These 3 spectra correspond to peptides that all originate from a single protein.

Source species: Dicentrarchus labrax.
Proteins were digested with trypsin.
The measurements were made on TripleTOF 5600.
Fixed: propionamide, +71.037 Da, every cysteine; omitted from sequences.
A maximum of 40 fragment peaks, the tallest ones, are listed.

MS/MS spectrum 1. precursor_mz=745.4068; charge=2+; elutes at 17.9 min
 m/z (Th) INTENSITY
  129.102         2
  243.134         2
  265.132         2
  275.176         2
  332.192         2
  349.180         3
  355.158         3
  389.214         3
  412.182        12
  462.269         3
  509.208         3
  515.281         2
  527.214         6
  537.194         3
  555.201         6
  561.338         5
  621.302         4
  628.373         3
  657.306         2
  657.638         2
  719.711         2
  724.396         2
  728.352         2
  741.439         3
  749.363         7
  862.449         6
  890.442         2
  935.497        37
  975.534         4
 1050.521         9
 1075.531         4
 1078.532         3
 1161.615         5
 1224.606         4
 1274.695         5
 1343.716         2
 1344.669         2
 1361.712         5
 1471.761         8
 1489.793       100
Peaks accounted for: {"275.176": "y3 +GAK", "389.214": "y4 +N", "621.302": "y6 +TM", "749.363": "y7 +Q", "862.449": "y8 +I", "975.534": "y9 +L", "1161.615": "y11 +GE", "1274.695": "y12 +L", "1361.712": "y13 +S", "515.281": "b5", "628.373": "b6 +L", "741.439": "b7 +I", "1343.716": "b13", "129.102": "y1-H2O", "1344.669": "y13-NH3"}
Putative peptide: KSLGELIQTMNGAK
Confidence: high, 99%

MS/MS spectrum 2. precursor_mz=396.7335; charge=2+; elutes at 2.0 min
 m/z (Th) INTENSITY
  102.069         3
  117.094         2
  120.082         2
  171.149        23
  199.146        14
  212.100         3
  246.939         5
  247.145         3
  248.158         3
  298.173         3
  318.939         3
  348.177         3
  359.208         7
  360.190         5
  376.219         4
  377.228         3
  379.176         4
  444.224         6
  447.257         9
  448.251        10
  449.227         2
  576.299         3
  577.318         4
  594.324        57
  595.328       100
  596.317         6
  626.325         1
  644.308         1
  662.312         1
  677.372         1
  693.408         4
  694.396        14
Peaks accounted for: {"248.158": "y2 +TK", "376.219": "y3 +Q", "447.257": "y4 +A", "594.324": "y5 +F", "199.146": "b2 +VV", "171.149": "a2", "120.082": "immonium F"}
Putative peptide: VVFAQTK
Confidence: fairly high, 95%

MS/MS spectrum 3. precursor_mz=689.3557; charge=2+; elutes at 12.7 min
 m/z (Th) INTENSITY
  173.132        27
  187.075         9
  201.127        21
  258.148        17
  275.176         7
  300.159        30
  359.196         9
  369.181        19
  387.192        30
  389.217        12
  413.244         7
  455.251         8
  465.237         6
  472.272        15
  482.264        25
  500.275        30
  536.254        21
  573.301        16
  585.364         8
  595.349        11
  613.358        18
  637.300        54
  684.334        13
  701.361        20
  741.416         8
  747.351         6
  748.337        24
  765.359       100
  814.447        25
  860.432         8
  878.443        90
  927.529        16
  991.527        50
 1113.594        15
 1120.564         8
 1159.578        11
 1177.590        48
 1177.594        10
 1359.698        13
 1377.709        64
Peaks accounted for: {"275.176": "y3 +GAK", "389.217": "y4 +N", "536.254": "y5 +M(ox)", "637.300": "y6 +T", "765.359": "y7 +Q", "878.443": "y8 +I", "991.527": "y9 +L", "1120.564": "y10 +E", "1177.590": "y11 +G", "201.127": "b2 +SL", "258.148": "b3 +G", "387.192": "b4 +E", "500.275": "b5 +L", "613.358": "b6 +I", "741.416": "b7 +Q", "573.301": "y6-CH4SO", "701.361": "y7-CH4SO", "747.351": "y7-H2O", "748.337": "y7-NH3", "814.447": "y8-CH4SO", "860.432": "y8-H2O", "927.529": "y9-CH4SO", "1113.594": "y11-CH4SO", "1159.578": "y11-H2O", "369.181": "b4-H2O", "482.264": "b5-H2O", "595.349": "b6-H2O", "173.132": "a2", "359.196": "a4", "585.364": "a6", "1377.709": "prec", "300.159": "internal LGE", "413.244": "internal LGEL"}
Putative peptide: SLGELIQTM(ox)NGAK
Confidence: high, 99%

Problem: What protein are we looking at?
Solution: Triosephosphate isomerase (tpi1b, A0A8P4KHR7).

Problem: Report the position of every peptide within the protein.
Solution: KSLGELIQTMNGAK (18-31), SLGELIQTMNGAK (19-31), VVFAQTK (141-147).

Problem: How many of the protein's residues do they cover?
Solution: Coverage 8% (21/251 residues).